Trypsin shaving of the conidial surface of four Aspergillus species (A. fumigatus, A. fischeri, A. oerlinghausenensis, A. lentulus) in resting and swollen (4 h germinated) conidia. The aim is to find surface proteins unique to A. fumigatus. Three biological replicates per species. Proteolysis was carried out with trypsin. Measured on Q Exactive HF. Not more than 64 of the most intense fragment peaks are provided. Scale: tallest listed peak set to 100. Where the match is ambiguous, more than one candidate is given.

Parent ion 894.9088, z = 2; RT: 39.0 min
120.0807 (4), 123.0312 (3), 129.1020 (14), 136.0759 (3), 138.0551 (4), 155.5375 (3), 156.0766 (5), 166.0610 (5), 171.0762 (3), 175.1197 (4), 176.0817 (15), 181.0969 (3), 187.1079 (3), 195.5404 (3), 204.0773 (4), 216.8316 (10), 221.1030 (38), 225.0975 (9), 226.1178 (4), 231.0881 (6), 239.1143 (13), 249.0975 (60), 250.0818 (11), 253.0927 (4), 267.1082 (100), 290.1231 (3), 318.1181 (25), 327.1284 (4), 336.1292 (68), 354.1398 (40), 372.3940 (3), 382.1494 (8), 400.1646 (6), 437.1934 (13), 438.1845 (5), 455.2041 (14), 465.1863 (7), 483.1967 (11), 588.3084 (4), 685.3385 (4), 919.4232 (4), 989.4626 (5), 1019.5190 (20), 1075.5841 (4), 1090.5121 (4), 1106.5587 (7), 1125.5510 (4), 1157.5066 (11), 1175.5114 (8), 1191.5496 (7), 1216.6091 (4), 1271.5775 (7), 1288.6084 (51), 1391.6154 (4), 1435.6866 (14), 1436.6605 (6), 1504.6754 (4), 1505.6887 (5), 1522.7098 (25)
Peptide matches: {"EHSFPTTNRDVGNSDI": "90%"}
Modifications: none
Chemical formula: C74H113N23O29
Error: -2.5 ppm
Share of listed intensity explained: 57%
Backbone bonds with an ion: 6 of 15
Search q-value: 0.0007
From protein: Transcription elongation factor 1 homolog (IFM60648_08578, A0ABQ1AVU8)
Measured neutral mass: 1787.803 Da
Stretches of unproven order: E1-H2, N8-I16
Peak labels: 120.0807 is imm F; 225.0975 is HS internal; 239.1143 is a2; 249.0975 is b2-18; 267.1082 is b2; 336.1292 is b3-18; 354.1398 is b3; 483.1967 is b4-18; 989.4626 is y9; 1090.5121 is y10; 1191.5496 is y11; 1271.5775 is y12-17; 1288.6084 is y12; 1435.6866 is y13; 1505.6887 is y14-17; 1522.7098 is y14